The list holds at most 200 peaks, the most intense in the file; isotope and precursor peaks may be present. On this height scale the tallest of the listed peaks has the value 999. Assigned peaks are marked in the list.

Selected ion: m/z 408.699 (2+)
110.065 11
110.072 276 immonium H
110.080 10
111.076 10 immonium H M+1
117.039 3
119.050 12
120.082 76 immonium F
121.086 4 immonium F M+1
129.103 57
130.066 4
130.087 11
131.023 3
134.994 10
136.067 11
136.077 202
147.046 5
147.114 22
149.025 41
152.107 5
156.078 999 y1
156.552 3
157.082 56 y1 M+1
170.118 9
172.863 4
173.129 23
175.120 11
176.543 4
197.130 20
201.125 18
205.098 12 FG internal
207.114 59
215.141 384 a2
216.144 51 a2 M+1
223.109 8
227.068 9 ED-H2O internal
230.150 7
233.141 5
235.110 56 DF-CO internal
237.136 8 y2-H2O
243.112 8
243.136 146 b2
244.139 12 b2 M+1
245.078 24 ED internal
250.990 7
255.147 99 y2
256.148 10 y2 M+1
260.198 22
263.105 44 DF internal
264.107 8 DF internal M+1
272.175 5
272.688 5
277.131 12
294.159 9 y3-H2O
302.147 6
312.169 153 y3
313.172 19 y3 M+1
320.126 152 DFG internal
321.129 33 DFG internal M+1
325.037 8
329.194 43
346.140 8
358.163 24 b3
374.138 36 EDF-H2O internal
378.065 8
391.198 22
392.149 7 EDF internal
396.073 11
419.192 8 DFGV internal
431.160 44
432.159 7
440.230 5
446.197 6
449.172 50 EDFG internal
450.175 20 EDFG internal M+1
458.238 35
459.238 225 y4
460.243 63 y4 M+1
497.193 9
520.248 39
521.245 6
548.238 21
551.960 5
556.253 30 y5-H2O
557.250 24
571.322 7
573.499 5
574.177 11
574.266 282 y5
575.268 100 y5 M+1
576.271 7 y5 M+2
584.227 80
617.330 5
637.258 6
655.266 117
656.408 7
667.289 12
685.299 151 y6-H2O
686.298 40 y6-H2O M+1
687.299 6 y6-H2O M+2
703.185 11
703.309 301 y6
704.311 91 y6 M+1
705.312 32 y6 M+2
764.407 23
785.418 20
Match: IEDFGVH (confidence 99%)
Elemental formula: C37H53N9O12; Calculated mass: 815.3814 Da; Bond coverage: 6 of 6; Protein match: COP9 signalosome complex subunit 5 (COPS5, Q92905); Residues: 211-217; Neutral mass: 815.383 Da; Order taken from the database: none

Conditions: Material from Homo sapiens was analysed. Precursor fragmentation: HCD.